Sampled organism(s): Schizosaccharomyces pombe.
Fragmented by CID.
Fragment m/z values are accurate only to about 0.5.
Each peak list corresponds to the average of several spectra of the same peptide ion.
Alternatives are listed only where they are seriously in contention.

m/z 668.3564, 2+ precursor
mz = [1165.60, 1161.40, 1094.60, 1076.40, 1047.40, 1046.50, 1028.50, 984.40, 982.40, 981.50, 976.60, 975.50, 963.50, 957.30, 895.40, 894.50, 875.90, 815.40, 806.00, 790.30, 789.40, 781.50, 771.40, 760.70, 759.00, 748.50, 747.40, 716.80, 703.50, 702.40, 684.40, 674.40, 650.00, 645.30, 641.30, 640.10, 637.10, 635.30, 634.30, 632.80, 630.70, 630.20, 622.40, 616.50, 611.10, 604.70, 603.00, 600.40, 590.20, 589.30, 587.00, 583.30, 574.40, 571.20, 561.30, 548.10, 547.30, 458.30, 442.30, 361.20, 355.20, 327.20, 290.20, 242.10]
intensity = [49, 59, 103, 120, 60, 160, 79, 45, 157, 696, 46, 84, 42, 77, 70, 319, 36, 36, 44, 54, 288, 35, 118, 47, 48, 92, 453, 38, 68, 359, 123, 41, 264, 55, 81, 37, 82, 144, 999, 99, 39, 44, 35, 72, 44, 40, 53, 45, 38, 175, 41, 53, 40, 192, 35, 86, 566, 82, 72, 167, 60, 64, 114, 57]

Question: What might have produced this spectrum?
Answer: GLAISFISWADR (confident)

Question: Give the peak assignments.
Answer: 242.10 -> b3 | 290.20 -> y2 | 327.20 -> a4 | 355.20 -> b4 | 361.20 -> y3 | 442.30 -> b5 | 547.30 -> y4 | 583.30 -> y10 2+ | 589.30 -> b6 | 590.20 -> b6 M+1 | 634.30 -> y5 | 635.30 -> y5 M+1 | 674.40 -> a7 | 684.40 -> b7-H2O | 702.40 -> b7 | 703.50 -> b7 M+1 | 747.40 -> y6 | 748.50 -> y6 M+1 | 771.40 -> b8-H2O | 789.40 -> b8 | 790.30 -> b8 M+1 | 894.50 -> y7 | 895.40 -> y7 M+1 | 963.50 -> y8-H2O | 975.50 -> b9 | 976.60 -> b9 M+1 | 981.50 -> y8 | 982.40 -> y8 M+1 | 1028.50 -> b10-H2O | 1046.50 -> b10 | 1047.40 -> b10 M+1 | 1094.60 -> y9 | 1165.60 -> y10

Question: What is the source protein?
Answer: Putative ATP-dependent RNA helicase ste13 (ste13, Q09181), residues 379 to 390.

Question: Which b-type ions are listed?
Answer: b3, b4, b5, b6, b7, b8, b9 and b10.

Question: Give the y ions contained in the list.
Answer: y2, y3, y4, y5, y6, y7, y8, y9 and y10.

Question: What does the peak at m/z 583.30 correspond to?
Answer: Peak m/z 583.30 -> y10 2+: the last 10 residues (AISFISWADR), charge 2+.